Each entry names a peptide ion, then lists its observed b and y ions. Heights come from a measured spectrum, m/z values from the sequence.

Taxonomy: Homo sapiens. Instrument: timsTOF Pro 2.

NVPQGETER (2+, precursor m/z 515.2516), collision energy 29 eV
311.171	336	b3
405.209	488	y3
439.230	312	b4
534.252	288	y4
591.273	783	y5
719.332	847	y6
726.342	80	b7
816.385	999	y7
915.453	80	y8

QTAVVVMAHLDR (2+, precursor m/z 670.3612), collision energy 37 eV
230.114	590	b2
301.151	999	b3
400.219	409	b4
499.287	361	b5
540.289	289	y4
598.356	120	b6
742.366	650	y6
841.435	481	y7
937.492	650	b9
940.503	578	y8
1039.572	120	y9

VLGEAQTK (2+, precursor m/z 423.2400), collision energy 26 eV
213.160	102	b2
248.160	106	y2
270.181	24	b3
376.219	86	y3
447.256	224	y4
470.261	67	b5
576.299	92	y5
633.320	999	y6
699.367	45	b7
746.404	337	y7

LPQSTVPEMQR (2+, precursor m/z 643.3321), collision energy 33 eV
339.203	193	b3
426.235	241	b4
434.218	223	y3
527.282	193	b5
563.261	92	y4
626.351	320	b6
660.313	999	y5
759.382	276	y6
860.429	105	y7
947.461	513	y8
1075.520	57	y9
1172.573	57	y10

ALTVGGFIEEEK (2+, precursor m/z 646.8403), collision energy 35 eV
276.155	94	y2
286.176	515	b3
385.245	468	b4
405.198	328	y3
442.266	101	b5
534.241	609	y4
646.356	78	b7
647.325	421	y5
794.393	351	y6
851.415	414	y7
908.436	999	y8
1007.504	445	y9
1108.552	195	y10

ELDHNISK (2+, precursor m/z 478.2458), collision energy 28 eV
234.145	404	y2
243.134	309	b2
347.229	373	y3
461.272	753	y4
495.220	563	b4
598.331	500	y5
609.263	523	b5
713.358	999	y6
722.347	174	b6
809.379	254	b7
826.442	309	y7

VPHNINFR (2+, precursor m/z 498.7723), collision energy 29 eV
334.187	257	b3
436.230	100	y3
549.314	171	y4
561.314	171	b5
663.357	999	y5
800.416	435	y6
897.469	78	y7

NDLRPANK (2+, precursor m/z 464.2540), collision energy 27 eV
230.077	423	b2
343.161	441	b3
429.246	486	y4
499.262	414	b4
585.347	999	y5
596.315	450	b5
667.352	189	b6
698.431	648	y6
781.395	648	b7
813.458	639	y7

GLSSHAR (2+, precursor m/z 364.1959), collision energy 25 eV
258.145	132	b3
383.215	420	y3
470.247	254	y4
557.279	999	y5
670.363	110	y6

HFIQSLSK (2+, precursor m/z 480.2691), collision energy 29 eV
234.145	283	y2
285.135	572	b2
347.229	264	y3
398.219	609	b3
434.261	383	y4
526.277	320	b4
562.320	402	y5
613.309	679	b5
675.404	999	y6
726.393	239	b6
813.425	308	b7
822.472	295	y7

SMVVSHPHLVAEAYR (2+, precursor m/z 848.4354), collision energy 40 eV
318.148	999	b3
409.219	220	y3
417.217	457	b4
504.249	372	b5
609.299	390	y5
641.308	779	b6
708.367	643	y6
738.360	203	b7
821.452	169	y7
958.510	457	y8
1055.563	830	y9
1192.622	169	y10
1279.654	186	y11
1287.651	186	b12

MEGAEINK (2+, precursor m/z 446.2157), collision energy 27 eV
261.090	109	b2
261.156	250	y2
318.112	489	b3
374.240	467	y3
389.149	597	b4
503.282	640	y4
518.192	282	b5
574.320	130	y5
631.341	999	y6
760.384	630	y7